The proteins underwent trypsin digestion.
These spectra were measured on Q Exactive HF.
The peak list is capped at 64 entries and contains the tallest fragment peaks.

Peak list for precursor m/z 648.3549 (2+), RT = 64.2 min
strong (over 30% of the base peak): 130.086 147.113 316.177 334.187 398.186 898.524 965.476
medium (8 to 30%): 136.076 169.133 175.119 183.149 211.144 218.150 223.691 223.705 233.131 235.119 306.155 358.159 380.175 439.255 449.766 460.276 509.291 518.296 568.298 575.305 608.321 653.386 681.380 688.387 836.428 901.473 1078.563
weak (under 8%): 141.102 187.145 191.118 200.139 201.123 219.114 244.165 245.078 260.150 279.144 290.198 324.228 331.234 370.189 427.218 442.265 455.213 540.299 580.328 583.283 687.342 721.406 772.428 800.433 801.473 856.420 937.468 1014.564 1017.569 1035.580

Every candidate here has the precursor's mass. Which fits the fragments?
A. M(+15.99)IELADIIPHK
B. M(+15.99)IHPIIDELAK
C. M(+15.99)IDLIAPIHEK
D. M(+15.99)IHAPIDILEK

B, M(+15.99)IHPIIDELAK.

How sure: near certain, 99%
Peak identities: y1 (147.113), y2 (218.150), y3 (331.234), y4 (460.276), y5 (575.305), y6 (688.387), y7 (801.473), y8 (898.524), y8(2+) (449.766), y9 (1035.580), y9(2+) (518.296), b3 (398.186), b5 (608.321), b6 (721.406), b7 (836.428), b8 (965.476), b9 (1078.563), y1-17 (130.086), y2-18 (200.139), y2-17 (201.123), y4-18 (442.265), y9-18 (1017.569), y9-18(2+) (509.291), b3-64 (334.187), b3-18 (380.175), b8-64 (901.473), b9-64 (1014.564), a2 (233.131), a3 (370.189), a5 (580.328), int. PI-28 (183.149), int. PI (211.144), int. HP (235.119), int. DE (245.078), int. PII (324.228), int. IDE (358.159), int. PIID (439.255), int. PIIDE (568.298), int. PIIDEL (681.380)